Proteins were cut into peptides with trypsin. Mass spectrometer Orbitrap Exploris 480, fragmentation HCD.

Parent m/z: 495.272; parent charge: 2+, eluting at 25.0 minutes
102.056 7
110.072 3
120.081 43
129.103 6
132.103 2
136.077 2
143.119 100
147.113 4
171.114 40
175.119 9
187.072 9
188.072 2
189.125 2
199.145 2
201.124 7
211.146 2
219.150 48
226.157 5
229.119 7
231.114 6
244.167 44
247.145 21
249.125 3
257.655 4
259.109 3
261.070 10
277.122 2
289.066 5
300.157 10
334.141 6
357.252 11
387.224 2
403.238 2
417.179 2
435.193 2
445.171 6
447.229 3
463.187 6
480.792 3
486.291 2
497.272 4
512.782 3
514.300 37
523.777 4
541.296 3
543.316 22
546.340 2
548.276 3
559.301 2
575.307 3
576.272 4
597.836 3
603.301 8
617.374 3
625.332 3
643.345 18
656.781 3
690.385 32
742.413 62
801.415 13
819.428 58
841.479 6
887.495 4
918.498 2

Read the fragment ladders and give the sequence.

Precursor: m/z 495.272; charge: 2+; neutral mass: 988.529 Da.

y ions in order from the C-terminus, measured from water plus a proton (19.018):
y1 147.113: +128.095 = K
y2 244.167: +97.054 = P
y3 357.252: +113.085 = L/I
y4 486.291: +129.039 = E
y5 543.316: +57.025 = G
y6 690.385: +147.069 = F
y7 819.428: +129.043 = E
y8 918.498: +99.070 = V
From the final y ion to the full peptide (MH+): 71.04 = A

b series (read from the N-terminus; start 1.007, a proton):
b2 171.114: +170.107 = a gap that could be A + V, or G + L/I
b3 300.157: +129.043 = E
b4 447.229: +147.072 = F

The match is the peptide AVEFGELPK. Its calculated mass is 988.523 Da. The mass differences alone cannot distinguish L from I.

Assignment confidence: secure, 99%
Annotated peaks:
a2	143.12
y7	819.43
y2	244.17
F immonium	120.08
b2	171.11
y6	690.39
y5	543.32
y7-18	801.42
y3	357.25
b3	300.16
internal-GE	187.07
internal-VE-28	201.12
E immonium	102.06
internal-VE	229.12
internal-EFGE	463.19
y1-18	129.10
internal-EFG	334.14
y2-18	226.16
y1	147.11
internal-EF-28	249.13
b4	447.23
internal-EF-18	259.11
internal-LP	211.15
internal-EF	277.12
y8	918.50
y4	486.29